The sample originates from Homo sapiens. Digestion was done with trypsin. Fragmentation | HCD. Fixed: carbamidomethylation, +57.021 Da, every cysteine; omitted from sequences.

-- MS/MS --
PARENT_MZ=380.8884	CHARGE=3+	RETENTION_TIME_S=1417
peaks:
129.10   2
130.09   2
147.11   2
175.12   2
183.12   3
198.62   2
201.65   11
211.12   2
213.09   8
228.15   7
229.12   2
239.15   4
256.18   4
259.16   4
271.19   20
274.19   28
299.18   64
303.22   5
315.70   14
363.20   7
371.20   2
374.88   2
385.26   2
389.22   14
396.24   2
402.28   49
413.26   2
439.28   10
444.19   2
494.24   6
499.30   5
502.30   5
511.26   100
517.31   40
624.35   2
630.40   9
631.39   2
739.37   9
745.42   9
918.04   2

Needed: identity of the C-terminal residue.
K (lysine).

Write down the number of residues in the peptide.
10 residues in total.

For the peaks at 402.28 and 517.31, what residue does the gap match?
The residue mass of aspartate (D) is 115.03, which matches the gap of 115.03.

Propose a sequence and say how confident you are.
RAAPDLDVRK [99%]

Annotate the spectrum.
511.26: b5; 299.18: b3; 402.28: y3; 517.31: y4; 271.19: a3; 315.70: y5++; 201.65: y3++; 745.42: y6; 630.40: y5; 739.37: b7; 213.09: internal-PD; 228.15: b2; 494.24: b5-NH3; 303.22: y2; 499.30: y4-H2O; 259.16: y4++; 256.18: internal-VR; 198.62: b4++; 374.88: p-H2O+++; 385.26: y3-NH3; 129.10: y1-H2O; 624.35: b6; 211.12: b2-NH3; 396.24: b4; 229.12: internal-DL; 147.11: y1; 130.09: y1-NH3; 371.20: internal-DVR

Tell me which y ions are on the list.
y1, y2, y3, y4, y5 and y6.

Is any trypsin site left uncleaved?
2, on the C-terminal side of R1 and R9.

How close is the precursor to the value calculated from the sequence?
Against the calculated m/z of 380.8876, the error is +2.0 ppm.

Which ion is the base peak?
Ion b5 is the peak at m/z 511.26: the first 5 residues (RAAPD), charge 1+.